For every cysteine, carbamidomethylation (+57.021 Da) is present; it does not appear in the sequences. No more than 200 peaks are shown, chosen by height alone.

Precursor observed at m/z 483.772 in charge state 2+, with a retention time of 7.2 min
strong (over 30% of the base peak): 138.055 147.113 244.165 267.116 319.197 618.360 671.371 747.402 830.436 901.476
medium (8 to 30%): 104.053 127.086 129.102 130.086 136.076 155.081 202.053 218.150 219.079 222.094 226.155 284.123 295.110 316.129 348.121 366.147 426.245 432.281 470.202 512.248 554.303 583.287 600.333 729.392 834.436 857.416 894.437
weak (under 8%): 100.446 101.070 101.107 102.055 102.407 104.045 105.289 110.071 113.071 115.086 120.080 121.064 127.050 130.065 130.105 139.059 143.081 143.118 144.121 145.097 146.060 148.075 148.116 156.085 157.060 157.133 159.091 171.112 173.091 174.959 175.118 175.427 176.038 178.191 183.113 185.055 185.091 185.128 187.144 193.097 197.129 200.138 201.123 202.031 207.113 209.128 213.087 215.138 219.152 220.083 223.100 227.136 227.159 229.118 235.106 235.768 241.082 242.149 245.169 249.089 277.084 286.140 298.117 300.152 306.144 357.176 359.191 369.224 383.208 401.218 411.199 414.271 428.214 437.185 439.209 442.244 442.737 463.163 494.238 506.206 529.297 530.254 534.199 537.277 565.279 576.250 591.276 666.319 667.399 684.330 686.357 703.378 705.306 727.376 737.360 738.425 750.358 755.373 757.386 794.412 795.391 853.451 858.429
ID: LDALQGPPR
Reliability: 0.90
PTMs: none; Elemental formula: C42H71N13O13; Calculated monoisotopic mass: 965.5294 Da; Bonds covered: 7 of 8; Observed mass: 965.529 Da; Order not fixed by the main ion series: none
What each peak is:
426.245 y4
554.303 y5
300.152 b3
853.451 y8
229.118 b2
738.425 y7
201.123 a2
175.118 y1
537.277 y5-NH3
369.224 y3
101.070 imm(Q)

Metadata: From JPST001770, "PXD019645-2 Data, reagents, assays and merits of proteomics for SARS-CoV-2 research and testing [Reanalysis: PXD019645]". Digestion was done with trypsin. Data acquired on Orbitrap Fusion Lumos.